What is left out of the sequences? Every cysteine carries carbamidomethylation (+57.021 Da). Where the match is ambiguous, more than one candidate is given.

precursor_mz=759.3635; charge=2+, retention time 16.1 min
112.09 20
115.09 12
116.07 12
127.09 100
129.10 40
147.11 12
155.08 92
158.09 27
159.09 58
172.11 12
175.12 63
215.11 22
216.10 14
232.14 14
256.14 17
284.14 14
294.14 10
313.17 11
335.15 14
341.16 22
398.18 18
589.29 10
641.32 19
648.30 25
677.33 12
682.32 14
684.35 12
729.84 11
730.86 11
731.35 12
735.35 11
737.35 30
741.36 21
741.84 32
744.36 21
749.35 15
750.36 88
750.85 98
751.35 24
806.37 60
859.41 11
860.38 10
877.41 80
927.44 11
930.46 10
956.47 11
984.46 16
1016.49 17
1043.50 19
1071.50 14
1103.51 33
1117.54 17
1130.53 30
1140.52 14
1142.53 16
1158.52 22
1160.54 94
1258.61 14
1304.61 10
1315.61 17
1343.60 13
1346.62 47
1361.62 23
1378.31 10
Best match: GPWGSRAGTGGSSQGR
Probability correct: 0.99
Modified residues: none
Molecular formula: C61H96N24O22
Error: -0.4 ppm
Explained intensity: 77%
Bond coverage: 14 of 15
Order taken from the database: S5-R6
Fragment ions: 175.12: y1 +R, 232.14: y2 +G, 648.30: y7, 749.35: y8 +T, 806.37: y9 +G, 877.41: y10 +A, 589.29: y13^2 +GSR, 682.32: y14^2 +W, 730.86: y15^2 +P, 155.08: b2 +GP, 341.16: b3 +W, 398.18: b4 +G, 641.32: b6 +SR, 927.44: b10, 984.46: b11 +G, 1071.50: b12 +S, 1158.52: b13 +S, 1343.60: b15 +QG, 158.09: y1-NH3, 215.11: y2-NH3, 731.35: y8-H2O, 859.41: y10-H2O, 860.38: y10-NH3, 1016.49: y11-NH3, 1103.51: y12-NH3, 1160.54: y13-NH3, 1346.62: y14-NH3, 1140.52: b13-H2O, 127.09: a2, 313.17: a3, 956.47: a11, 1043.50: a12, 1130.53: a13, 1315.61: a15, 750.36: parent-H2O^2, 750.85: parent-NH3^2, 216.10: internal SQ, 256.14: internal PW-CO, 284.14: internal PW, 112.09: Imm-R-NH3, 159.09: Imm-W

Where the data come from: Sample conditions: run type: standard. The experiment used HCD for fragmentation. These are synthetic peptides, not a digest.